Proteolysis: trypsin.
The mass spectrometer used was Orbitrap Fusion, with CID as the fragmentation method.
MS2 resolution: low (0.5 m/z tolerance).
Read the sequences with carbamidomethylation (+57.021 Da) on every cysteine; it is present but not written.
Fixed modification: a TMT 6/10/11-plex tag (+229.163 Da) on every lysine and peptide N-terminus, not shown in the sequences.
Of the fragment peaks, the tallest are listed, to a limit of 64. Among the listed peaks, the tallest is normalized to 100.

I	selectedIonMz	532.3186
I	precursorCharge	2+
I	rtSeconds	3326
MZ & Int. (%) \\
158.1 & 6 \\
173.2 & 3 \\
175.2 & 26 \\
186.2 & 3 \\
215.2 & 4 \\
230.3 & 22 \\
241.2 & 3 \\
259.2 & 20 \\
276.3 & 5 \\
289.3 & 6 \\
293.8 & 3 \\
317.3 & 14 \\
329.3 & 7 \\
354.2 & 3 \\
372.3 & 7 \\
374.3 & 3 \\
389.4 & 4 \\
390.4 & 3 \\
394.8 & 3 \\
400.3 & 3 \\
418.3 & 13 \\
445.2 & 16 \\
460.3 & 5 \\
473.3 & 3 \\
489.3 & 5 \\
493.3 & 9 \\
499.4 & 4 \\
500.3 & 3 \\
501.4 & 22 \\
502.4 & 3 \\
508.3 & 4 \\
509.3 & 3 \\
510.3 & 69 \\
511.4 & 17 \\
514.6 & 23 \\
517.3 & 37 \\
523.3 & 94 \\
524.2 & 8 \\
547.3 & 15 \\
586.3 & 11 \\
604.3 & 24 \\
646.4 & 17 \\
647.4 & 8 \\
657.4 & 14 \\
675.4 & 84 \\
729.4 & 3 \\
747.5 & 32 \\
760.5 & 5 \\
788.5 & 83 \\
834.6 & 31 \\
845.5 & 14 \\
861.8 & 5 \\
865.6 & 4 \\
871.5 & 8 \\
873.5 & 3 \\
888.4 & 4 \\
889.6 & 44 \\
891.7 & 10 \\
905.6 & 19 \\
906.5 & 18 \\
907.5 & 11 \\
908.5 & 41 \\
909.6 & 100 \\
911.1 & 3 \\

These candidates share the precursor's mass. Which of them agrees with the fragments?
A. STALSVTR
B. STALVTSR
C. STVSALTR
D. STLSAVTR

STVSALTR, labeled C. The b and y ions that match come to 10 for A, 8 for B, 16 for C and 9 for D.

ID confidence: 99%
Peak identities: 158.1: y1-NH3 | 175.2: y1 | 259.2: y2-NH3 | 276.3: y2 | 289.3: a1 | 317.3: b1 | 372.3: y3-NH3 | 374.3: y7 2+ | 389.4: y3 | 400.3: b2-H2O | 418.3: b2 | 460.3: y4 | 489.3: a3 | 499.4: b3-H2O | 517.3: b3 | 523.3: prec-H2O 2+ | 547.3: y5 | 586.3: b4-H2O | 604.3: b4 | 646.4: y6 | 657.4: b5-H2O | 675.4: b5 | 747.5: y7 | 760.5: a6 | 788.5: b6 | 871.5: b7-H2O | 889.6: b7